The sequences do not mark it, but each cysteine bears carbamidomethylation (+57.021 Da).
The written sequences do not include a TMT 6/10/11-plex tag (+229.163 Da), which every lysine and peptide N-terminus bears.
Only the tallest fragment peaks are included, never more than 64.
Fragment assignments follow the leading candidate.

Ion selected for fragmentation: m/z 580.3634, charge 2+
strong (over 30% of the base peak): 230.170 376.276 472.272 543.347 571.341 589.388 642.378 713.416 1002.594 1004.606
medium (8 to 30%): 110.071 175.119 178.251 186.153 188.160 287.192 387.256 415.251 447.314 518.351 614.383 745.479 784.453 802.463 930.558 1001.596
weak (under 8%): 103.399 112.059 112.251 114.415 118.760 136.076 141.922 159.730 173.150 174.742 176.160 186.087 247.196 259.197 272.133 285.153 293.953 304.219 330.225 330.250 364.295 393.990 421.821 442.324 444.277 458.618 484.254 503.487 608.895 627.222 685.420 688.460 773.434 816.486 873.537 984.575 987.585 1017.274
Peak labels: 186.087 (internal QG), 230.170 (intact tag), 259.197 (a1), 287.192 (b1), 376.276 (y1), 387.256 (a2), 415.251 (b2), 444.277 (a3), 447.314 (y2), 472.272 (b3), 518.351 (y3), 543.347 (a4), 571.341 (b4), 589.388 (y4), 614.383 (a5), 642.378 (b5), 685.420 (a6), 688.460 (y5), 713.416 (b6), 745.479 (y6), 784.453 (b7), 873.537 (y7)
Putative IDs: {"GQGVAAAK": "confident"}
PTMs: only the fixed ones | Precursor mass error: -0.3 ppm | Explained intensity: 66% | Bonds covered: 7 of 7 | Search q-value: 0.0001 | Protein match: Coiled-coil and C2 domain-containing protein 1B (CC2D1B, Q5T0F9) | Residues: 15-22 | Neutral mass: 1158.712 Da | Order not fixed by the main ion series: none

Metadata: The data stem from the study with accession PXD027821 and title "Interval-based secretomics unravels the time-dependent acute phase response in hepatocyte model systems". Taxon: Homo sapiens. Sample conditions: material: secretome (cell culture supernatant). Protein digestion was performed with trypsin. The peptides were measured on Q Exactive.